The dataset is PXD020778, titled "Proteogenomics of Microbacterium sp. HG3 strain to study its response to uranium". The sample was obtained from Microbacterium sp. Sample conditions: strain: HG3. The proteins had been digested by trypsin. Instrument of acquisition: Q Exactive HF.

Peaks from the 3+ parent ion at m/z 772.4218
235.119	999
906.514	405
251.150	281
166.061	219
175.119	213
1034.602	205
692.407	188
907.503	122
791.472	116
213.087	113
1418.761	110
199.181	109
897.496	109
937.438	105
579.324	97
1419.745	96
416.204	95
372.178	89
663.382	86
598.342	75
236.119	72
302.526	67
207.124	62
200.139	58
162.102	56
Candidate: PHHLLLADPDTAKDVLTFVGR - 99%
PTMs: none
Precursor error: +0.1 ppm
Backbone bonds with an ion: 10 of 20
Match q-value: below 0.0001
Assigned peaks: 175.12 -> y1, 579.32 -> y5, 692.41 -> y6, 791.47 -> y7, 906.51 -> y8, 1034.60 -> y9, 1418.76 -> y13, 235.12 -> b2, 372.18 -> b3, 598.34 -> b5, 897.50 -> b8, 207.12 -> a2, 200.14 -> AK internal, 213.09 -> DP internal, 251.15 -> HL internal